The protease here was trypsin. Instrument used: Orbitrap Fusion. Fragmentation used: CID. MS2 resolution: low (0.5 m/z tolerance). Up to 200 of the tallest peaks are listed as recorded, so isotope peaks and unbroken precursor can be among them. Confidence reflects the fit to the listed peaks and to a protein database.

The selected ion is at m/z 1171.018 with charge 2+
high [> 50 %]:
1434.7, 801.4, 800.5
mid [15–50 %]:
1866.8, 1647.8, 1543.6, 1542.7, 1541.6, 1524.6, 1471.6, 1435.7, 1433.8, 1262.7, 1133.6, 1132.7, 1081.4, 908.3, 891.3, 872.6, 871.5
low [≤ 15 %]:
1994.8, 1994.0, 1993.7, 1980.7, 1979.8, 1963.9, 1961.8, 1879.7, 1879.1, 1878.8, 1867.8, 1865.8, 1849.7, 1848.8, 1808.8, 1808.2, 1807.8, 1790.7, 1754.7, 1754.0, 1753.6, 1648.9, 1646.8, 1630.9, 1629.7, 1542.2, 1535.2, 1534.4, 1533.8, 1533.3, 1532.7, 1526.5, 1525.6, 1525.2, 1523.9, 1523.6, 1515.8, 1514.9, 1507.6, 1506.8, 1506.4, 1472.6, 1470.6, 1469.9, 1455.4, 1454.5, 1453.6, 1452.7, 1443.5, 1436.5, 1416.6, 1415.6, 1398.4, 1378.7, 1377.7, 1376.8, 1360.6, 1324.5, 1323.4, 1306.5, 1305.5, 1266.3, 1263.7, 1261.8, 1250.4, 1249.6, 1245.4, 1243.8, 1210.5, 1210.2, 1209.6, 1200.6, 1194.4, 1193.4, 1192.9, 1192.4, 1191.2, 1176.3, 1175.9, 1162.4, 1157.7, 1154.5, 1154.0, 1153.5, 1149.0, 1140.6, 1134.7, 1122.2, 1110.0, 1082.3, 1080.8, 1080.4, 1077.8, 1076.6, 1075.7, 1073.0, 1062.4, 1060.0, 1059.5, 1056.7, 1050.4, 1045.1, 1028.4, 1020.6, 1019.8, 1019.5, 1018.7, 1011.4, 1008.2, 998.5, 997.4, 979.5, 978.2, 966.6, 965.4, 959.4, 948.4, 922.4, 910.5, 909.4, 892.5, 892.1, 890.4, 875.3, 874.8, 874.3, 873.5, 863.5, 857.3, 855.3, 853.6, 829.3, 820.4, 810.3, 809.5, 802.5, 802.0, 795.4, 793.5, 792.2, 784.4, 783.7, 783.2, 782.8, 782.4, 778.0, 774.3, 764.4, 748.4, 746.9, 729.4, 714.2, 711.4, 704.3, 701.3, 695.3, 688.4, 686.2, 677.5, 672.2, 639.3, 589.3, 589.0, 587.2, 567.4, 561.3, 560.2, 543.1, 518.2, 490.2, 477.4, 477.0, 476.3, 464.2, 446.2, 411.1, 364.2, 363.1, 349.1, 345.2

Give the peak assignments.
476.3 → y4
589.3 → y5
800.5 → y7
871.5 → y8
1018.7 → y9
1075.7 → y10
1132.7 → y11
1261.8 → y12
1376.8 → y13
1433.8 → y14
1646.8 → y16
349.1 → b3
464.2 → b4
695.3 → b6
908.3 → b8
1080.4 → b10
1209.6 → b11
1470.6 → b14
1541.6 → b15
1865.8 → b18
345.2 → y3-H2O
782.4 → y7-H2O
853.6 → y8-H2O
446.2 → b4-H2O
518.2 → b5-NH3
792.2 → b7-NH3
890.4 → b8-H2O
891.3 → b8-NH3
948.4 → b9-NH3
1062.4 → b10-H2O
1306.5 → b13-NH3
1453.6 → b14-NH3
1523.6 → b15-H2O
1524.6 → b15-NH3
1848.8 → b18-NH3
801.4 → y7 iso1
909.4 → b8 iso1
1849.7 → b18-NH3 iso1

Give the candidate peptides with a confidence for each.
YGQDAC[Carbamidomethyl]NVGDEGGFAPNILESK
Est. probability: 0.99

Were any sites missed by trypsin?
The peptide contains none.

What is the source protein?
phosphopyruvate hydratase (AB1Y20_006690, A0AB34IZ43), residues 259 to 280.

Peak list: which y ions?
y4, y5, y7, y8, y9, y10, y11, y12, y13, y14 and y16.

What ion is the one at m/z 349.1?
The signal at m/z 349.1 corresponds to b3, namely the first 3 residues (YGQ), charge 1+.